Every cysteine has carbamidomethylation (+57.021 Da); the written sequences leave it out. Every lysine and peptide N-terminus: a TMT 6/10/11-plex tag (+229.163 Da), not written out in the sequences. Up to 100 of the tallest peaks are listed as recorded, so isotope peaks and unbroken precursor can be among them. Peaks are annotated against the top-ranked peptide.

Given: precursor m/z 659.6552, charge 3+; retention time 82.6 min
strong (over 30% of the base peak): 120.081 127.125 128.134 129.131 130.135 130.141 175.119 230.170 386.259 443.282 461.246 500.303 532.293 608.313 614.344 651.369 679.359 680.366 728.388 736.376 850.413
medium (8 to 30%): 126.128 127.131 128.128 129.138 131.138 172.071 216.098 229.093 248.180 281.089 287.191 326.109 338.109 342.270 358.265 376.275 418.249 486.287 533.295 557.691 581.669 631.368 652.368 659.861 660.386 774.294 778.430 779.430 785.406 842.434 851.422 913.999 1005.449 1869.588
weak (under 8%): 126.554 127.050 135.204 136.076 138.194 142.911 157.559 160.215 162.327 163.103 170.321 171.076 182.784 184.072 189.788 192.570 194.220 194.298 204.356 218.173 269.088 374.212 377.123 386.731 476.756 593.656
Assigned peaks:
ion	m/z
y1 +R	175.119
y3 +QA	374.212
y4 +S	461.246
y5 +F	608.313
y7 +GA	736.376
y9 +GG	850.413
b1 +G	287.191
b2 +V	386.259
b3 +G	443.282
b4 +G	500.303
b5 +N	614.344
b6 +N	728.388
b7 +G	785.406
b8 +G	842.434
a2	358.265
int GN	172.071
int SQ	216.098
int NN	229.093
imm F	120.081
intact tag	230.170
reporter ion	126.128
reporter ion	127.125
reporter ion	127.131
reporter ion	128.128
reporter ion	128.134
reporter ion	129.131
reporter ion	129.138
reporter ion	130.135
reporter ion	130.141
reporter ion	131.138
y9+i	851.422
Sequences that fit:
1. GVGGNNGGNGNGGGAFSQAR	confident
Elemental formula: C76[13C]4H126N29[15N]O29
Precursor mass error: +1.3 ppm
Backbone bonds with an ion: 14 of 19
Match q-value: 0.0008
Organism: Homo sapiens
Observed mass: 1975.944 Da
Residues whose order the peaks leave open: N9-N11, G14-A15, Q18-A19

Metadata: The sample analysed here came from Homo sapiens. Sample conditions: material: lung tissue; clinical group: never-smoker lung adenocarcinoma without EGFR or ALK alteration; extract: tryptic peptides, high-pH reversed-phase fraction, global proteome; fraction: 6. Proteolysis: trypsin. Setup: Q Exactive, HCD.